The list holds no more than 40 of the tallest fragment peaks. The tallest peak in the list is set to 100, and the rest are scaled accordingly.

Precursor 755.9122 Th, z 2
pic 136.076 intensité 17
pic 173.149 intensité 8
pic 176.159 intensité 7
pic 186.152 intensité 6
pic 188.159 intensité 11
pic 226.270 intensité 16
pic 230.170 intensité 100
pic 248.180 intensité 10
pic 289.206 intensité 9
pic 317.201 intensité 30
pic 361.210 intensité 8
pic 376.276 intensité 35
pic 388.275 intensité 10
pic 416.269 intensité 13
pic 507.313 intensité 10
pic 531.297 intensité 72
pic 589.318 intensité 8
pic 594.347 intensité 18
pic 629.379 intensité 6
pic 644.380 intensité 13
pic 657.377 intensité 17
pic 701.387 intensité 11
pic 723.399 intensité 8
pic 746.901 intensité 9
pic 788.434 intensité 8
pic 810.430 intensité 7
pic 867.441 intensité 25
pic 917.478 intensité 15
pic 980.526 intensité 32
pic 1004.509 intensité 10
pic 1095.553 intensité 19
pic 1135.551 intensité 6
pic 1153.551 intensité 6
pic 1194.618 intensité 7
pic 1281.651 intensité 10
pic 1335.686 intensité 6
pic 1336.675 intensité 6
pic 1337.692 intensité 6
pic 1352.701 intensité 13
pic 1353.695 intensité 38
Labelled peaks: 376.276 is y1+ +K(tmt), 507.313 is y2+ +M, 594.347 is y3+ +S, 723.399 is y4+ +E, 810.430 is y5+ +S, 867.441 is y6+ +G, 980.526 is y7+ +L, 1095.553 is y8+ +D, 1194.618 is y9+ +V, 317.201 is b1+ +(tmt)-S, 416.269 is b2+ +V, 531.297 is b3+ +D, 644.380 is b4+ +L, 788.434 is b6+ +GS, 917.478 is b7+ +E, 1004.509 is b8+ +S, 1135.551 is b9+ +M, 289.206 is a1+, 388.275 is a2+, 746.901 is precursor-H2O++, 230.170 is intact tag
ID: (tmt)-SVDLGSESMK(tmt) (0.99)
Elemental formula: C58[13C]8H113N13[15N]2O22S | Monoisotopic mass: 1509.8114 Da | Precursor error: -1.1 ppm | Bonds covered: 9 of 9 | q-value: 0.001 | Source protein: Hypoxia up-regulated protein 1 (HYOU1, Q9Y4L1) | Position in protein: 37-46 | Taxon: Homo sapiens | Residues the ladder does not order: none

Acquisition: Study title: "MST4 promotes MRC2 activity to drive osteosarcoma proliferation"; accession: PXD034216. The sample under study is from Homo sapiens. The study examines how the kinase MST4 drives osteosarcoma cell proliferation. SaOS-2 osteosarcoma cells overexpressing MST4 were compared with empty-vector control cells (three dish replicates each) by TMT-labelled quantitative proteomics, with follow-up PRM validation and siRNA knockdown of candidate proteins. Experimental condition: strain: SaOS-2; material: osteosarcoma cells; tmt mix: MST4 overexpression and empty vector control, three replicates each. Protease: trypsin. How were the spectra acquired? On Orbitrap Fusion, using HCD.